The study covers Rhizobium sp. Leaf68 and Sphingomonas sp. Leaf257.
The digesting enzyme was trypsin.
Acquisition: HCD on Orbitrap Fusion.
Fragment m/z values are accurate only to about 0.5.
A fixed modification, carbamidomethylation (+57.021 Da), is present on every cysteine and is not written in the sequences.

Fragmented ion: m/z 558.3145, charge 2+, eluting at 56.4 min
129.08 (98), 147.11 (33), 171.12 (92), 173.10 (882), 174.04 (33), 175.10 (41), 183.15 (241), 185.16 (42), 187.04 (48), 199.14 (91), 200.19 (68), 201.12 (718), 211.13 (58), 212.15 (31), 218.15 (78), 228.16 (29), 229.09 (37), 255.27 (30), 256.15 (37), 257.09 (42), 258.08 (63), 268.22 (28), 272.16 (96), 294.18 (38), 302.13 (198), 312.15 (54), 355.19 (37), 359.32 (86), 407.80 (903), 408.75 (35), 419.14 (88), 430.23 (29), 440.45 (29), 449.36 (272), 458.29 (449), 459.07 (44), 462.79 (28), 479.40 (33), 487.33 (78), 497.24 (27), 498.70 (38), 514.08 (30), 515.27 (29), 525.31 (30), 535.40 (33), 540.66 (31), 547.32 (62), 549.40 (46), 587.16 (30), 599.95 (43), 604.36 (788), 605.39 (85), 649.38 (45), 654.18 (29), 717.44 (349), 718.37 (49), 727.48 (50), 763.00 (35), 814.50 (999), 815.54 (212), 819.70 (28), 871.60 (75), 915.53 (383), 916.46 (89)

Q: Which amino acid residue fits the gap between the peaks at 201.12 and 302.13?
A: It works out to 101.01, which fits threonine (T) (residue mass 101.05).

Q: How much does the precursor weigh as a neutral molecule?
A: In daltons, 1114.614, from (m/z − 1.00728) × 2.

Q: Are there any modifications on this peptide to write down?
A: No, none to report.

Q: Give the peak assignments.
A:
* 175.10 = y1
* 272.16 = y2
* 419.14 = y3
* 547.32 = y4
* 604.36 = y5
* 717.44 = y6
* 359.32 = y6++
* 814.50 = y7
* 407.80 = y7++
* 915.53 = y8
* 458.29 = y8++
* 201.12 = b2
* 302.13 = b3
* 449.36 = y8-H2O++
* 183.15 = b2-H2O
* 173.10 = a2
* 605.39 = y5 iso1
* 718.37 = y6 iso1
* 815.54 = y7 iso1
* 916.46 = y8 iso1

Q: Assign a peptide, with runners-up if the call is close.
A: TVTPIGQFPR (firm)